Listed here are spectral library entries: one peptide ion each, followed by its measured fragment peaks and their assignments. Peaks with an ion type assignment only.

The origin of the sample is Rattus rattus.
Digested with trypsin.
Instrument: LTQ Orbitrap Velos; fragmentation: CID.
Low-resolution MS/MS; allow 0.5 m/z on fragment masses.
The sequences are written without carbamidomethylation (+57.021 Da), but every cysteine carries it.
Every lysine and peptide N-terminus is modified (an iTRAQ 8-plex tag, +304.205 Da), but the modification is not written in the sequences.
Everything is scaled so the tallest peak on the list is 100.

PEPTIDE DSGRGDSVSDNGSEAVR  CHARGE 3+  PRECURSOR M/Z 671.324
345.33	12	y3
420.34	45	b1
446.92	49	b6^2
490.41	9	b7^2
539.87	6	b8^2
574.37	6	b9-18^2
583.52	6	b9^2
640.99	64	b10^2
715.43	8	y7-17
732.45	51	y7
733.48	17	y7 iso1
788.22	12	y16-18^2
797.22	100	y16^2
834.38	12	b14^2
847.59	9	y8
870.19	17	b15^2
934.61	27	y9
935.67	14	y9 iso1
1120.55	20	y11
1121.64	8	y11 iso1
Confidence: near certain, 99%

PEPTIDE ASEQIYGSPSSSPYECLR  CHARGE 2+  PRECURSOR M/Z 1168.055
376.32	21	b1
592.36	24	b3
720.47	71	b4
721.42	19	b4 iso1
805.58	15	a5
833.55	54	b5
834.54	18	b5 iso1
837.48	35	y6
838.48	14	y6 iso1
924.49	17	y7
996.61	39	b6
997.63	20	b6 iso1
1011.55	13	y8
1053.63	24	b7
1112.64	9	a8
1122.60	40	b8-18
1140.65	28	b8
1141.61	12	b8 iso1
1195.58	100	y10
1196.55	62	y10 iso1
1282.55	24	y11
1283.55	18	y11 iso1
1339.57	76	y12
1340.61	60	y12 iso1
1480.69	11	b12-18
1502.66	73	y13
1503.65	67	y13 iso1
1615.69	22	y14
1616.68	21	y14 iso1
1726.73	11	y15-17
1743.77	17	y15
1744.75	21	y15 iso1
Confidence: near certain, 99%

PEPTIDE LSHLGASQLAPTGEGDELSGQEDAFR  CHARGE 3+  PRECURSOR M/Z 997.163
406.76	11	b5^2
442.45	11	b6^2
550.01	40	b8^2
606.57	54	b9^2
642.18	65	b10^2
755.60	17	b4 or y14^2
822.50	33	y7
823.52	14	y7 iso1
834.28	11	b14^2
854.74	89	y16^2
883.68	13	b6
890.29	14	y17^2
909.52	53	y8
910.55	23	y8 iso1
920.35	15	b16^2
1022.63	18	y9
1023.64	10	y9 iso1
1041.43	19	b18^2
1151.59	19	y10
1152.63	11	y10 iso1
1211.78	24	b9
1282.79	100	b10
1283.77	55	b10 iso1
1323.65	23	y12
1324.62	18	y12 iso1
1509.66	10	y14
1689.77	10	y16-18
1707.73	75	y16
1708.74	61	y16 iso1
1778.89	11	y17
Confidence: near certain, 99%

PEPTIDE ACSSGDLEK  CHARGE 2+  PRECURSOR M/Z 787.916
376.33	38	b1
451.39	41	y1
536.30	11	b2
623.44	9	b3
692.40	11	b4-18
693.54	70	y3
694.56	16	y3 iso1
710.43	7	b4
865.62	13	y5
882.53	100	b6
883.51	27	b6 iso1
952.74	14	y6
995.58	17	b7
1039.63	23	y7
1040.65	9	y7 iso1
1124.60	41	b8
1125.62	16	b8 iso1
1199.66	29	y8
1200.68	12	y8 iso1
Confidence: near certain, 99%

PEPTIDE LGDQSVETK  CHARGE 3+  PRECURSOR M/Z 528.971
276.82	11	y2^2
341.33	11	y3^2
381.89	11	y4-18^2
394.41	53	b5-18^2
403.36	29	b5^2
418.41	22	b1
443.92	100	b6-18^2
451.40	58	y1
552.40	71	y2
553.43	15	y2 iso1
559.03	11	b8-18^2
567.98	40	b8^2
590.38	11	b3
663.46	53	y3-18
681.49	84	y3
682.52	23	y3 iso1
718.49	20	b4
762.51	9	y4-18
787.50	49	b5-18
788.52	15	b5-18 iso1
805.53	35	b5
806.51	9	b5 iso1
904.59	26	b6
905.75	9	b6 iso1
1033.62	8	b7
Confidence: near certain, 99%